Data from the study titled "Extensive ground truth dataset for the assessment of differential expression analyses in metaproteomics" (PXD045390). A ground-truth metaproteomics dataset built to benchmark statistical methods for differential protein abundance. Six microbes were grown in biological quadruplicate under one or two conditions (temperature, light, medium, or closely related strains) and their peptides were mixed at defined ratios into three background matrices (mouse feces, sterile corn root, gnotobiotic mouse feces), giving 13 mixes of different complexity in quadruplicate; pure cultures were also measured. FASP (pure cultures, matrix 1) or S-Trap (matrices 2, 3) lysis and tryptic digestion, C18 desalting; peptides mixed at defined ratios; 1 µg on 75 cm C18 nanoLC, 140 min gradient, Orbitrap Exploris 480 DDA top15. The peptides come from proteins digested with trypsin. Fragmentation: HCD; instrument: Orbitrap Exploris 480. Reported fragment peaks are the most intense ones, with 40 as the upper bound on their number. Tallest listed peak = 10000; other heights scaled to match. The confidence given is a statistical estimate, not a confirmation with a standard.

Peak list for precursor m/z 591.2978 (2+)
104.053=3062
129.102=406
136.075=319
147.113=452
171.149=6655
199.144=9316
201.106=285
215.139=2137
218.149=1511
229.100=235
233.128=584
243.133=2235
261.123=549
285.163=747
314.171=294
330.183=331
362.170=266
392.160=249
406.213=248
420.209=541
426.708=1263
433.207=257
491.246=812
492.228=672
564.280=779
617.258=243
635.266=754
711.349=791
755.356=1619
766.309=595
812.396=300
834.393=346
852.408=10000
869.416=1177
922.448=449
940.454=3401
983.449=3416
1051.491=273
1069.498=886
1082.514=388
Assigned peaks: 104.053 -> imm. M, 129.102 -> y1-H2O, 136.075 -> imm. Y, 147.113 -> y1, 171.149 -> a2, 199.144 -> b2, 201.106 -> int. MP-CO, 218.149 -> y2, 229.100 -> int. MP, 233.128 -> int. PY-CO, 261.123 -> int. PY, 330.183 -> b3, 362.170 -> int. PYT, 392.160 -> int. MPY, 420.209 -> y4, 426.708 -> y8++, 433.207 -> int. PYTA, 491.246 -> y5, 492.228 -> y9++, 635.266 -> int. PYTASD, 755.356 -> y7, 834.393 -> y8-H2O, 852.408 -> y8, 983.449 -> y9, 1082.514 -> y10
Shortlist:
* VVMPYTASDAK: secure
Modified residues: none; Calculated mass: 1180.5798 Da; Backbone bonds with an ion: 8 of 10; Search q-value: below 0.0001; Measured neutral mass: 1180.581 Da; Stretches of unproven order: Y5-T6, S8-D9
Probable second peptide in the scan: IEAGTFGTC(+57.02)VK, 2+, precursor 591.80. Ions: 243.133 -> b2, 314.171 -> b3, 406.213 -> y3, 564.280 -> y5, 711.349 -> y6, 812.396 -> y7, 869.416 -> y8, 940.454 -> y9, 1069.498 -> y10